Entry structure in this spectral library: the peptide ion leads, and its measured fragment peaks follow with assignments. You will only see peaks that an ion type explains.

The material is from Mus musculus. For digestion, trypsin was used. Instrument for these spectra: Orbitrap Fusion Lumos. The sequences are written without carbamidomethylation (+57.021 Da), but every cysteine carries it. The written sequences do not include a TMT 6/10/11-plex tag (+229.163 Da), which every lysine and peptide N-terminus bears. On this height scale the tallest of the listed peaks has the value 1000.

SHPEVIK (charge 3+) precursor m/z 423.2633
	(110.0709,124) [immonium H]
	(199.1071,362) [PE-28 internal]
	(227.1019,418) [PE internal]
	(230.1696,588) [tag ion]
	(289.2066,163) [a1]
	(317.2014,607) [b1]
	(326.1703,86) [PEV internal]
	(376.2750,719) [y1]
	(426.2654,708) [a2]
	(436.2495,143) [b2-18]
	(454.2600,1000) [b2]
	(489.3589,531) [y2]
	(588.4274,355) [y3]
	(652.3601,246) [a4]
	(680.3550,205) [b4]
	(699.4591,72) [y4-18]
	(717.4695,157) [y4]
	(814.5233,27) [y5]
ID confidence: very high, 99%

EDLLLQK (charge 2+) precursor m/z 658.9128
	(229.1181,52) [DL internal]
	(230.1699,1000) [tag ion]
	(331.2174,109) [a1]
	(359.2124,199) [b1]
	(376.2755,421) [y1]
	(474.2393,875) [b2]
	(487.3084,67) [y2-17]
	(504.3339,356) [y2]
	(559.3289,84) [a3]
	(587.3231,597) [b3]
	(617.4181,426) [y3]
	(672.4128,103) [a4]
	(700.4076,734) [b4]
	(730.5024,213) [y4]
	(785.4968,84) [a5]
	(813.4914,373) [b5]
	(843.5856,296) [y5]
	(913.5568,46) [a6]
	(941.5492,198) [b6]
	(958.6107,131) [y6]
ID confidence: very high, 98%